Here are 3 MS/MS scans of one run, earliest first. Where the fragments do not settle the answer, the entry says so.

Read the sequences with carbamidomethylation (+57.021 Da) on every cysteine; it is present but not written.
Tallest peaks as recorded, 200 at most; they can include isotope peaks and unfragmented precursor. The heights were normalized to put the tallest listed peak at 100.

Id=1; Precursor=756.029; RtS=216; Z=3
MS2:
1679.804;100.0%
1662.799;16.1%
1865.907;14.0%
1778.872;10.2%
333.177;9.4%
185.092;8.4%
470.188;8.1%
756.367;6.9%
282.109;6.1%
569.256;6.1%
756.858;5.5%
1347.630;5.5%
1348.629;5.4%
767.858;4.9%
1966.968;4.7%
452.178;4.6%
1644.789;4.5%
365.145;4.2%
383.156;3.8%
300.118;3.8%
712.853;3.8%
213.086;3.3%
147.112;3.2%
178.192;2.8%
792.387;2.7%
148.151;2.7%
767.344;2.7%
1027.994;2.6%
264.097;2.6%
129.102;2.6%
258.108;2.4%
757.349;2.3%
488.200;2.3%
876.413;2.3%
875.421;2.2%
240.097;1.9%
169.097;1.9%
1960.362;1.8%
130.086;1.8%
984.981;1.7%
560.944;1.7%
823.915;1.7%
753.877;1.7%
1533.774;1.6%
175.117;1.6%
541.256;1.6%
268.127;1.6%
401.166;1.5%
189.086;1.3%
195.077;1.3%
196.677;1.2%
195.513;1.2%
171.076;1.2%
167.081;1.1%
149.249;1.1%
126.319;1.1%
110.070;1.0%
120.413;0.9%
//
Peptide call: no reliable match

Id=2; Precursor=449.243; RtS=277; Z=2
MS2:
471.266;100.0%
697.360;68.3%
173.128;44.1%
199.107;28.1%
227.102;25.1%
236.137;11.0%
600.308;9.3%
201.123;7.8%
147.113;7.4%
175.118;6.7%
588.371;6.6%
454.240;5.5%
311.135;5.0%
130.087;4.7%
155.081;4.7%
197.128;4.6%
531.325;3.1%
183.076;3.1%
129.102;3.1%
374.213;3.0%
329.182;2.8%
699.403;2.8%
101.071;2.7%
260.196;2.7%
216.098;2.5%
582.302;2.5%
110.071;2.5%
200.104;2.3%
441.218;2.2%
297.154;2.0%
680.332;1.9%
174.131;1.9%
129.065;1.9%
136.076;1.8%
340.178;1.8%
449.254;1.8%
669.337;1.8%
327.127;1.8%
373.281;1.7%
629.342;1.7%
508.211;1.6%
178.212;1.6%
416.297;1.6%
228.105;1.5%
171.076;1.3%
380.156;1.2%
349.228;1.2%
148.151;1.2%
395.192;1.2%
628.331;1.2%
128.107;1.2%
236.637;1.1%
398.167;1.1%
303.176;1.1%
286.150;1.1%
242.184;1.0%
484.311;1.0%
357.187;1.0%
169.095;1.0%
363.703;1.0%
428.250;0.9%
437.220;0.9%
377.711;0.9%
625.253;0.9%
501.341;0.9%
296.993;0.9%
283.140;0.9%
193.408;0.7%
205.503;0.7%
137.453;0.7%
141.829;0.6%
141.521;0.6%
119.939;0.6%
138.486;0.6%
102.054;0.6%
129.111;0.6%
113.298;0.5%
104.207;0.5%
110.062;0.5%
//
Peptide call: SLPEPAQR, 0.95
Peak annotations:
| m/z | ion |
|---|---|
| 175.118 | y1 |
| 303.176 | y2 |
| 374.213 | y3 |
| 471.266 | y4 |
| 236.137 | y4²⁺ |
| 600.308 | y5 |
| 697.360 | y6 |
| 201.123 | b2 |
| 286.150 | y2-NH3 |
| 357.187 | y3-NH3 |
| 454.240 | y4-NH3 |
| 582.302 | y5-H2O |
| 680.332 | y6-NH3 |
| 340.178 | y6-H2O²⁺ |
| 173.128 | a2 |
| 169.095 | int(PA) |
| 199.107 | int(PE-CO) |
| 200.104 | int(AQ) |
| 227.102 | int(PE) |
| 297.154 | int(PAQ) |
| 395.192 | int(PEPA) |
| 101.071 | imm. Q |
| 102.054 | imm. E |
| 174.131 | a2 iso1 |
| 228.105 | int(PE) iso1 |
| 236.637 | y4²⁺ iso1 |

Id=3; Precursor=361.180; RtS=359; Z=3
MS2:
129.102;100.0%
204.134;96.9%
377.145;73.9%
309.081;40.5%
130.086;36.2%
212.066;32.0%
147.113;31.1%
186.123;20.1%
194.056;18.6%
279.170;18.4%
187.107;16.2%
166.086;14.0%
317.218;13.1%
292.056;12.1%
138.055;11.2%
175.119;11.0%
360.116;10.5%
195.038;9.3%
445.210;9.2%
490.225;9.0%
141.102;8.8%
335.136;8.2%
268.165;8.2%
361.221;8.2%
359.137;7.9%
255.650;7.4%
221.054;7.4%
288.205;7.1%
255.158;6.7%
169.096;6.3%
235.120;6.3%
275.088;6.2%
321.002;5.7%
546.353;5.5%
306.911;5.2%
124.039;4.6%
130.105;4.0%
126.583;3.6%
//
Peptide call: unidentified

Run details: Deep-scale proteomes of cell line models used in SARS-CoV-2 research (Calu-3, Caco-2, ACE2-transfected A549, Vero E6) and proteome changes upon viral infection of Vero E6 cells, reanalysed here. Digestion of the proteins employed trypsin. The instrument was Orbitrap Fusion Lumos.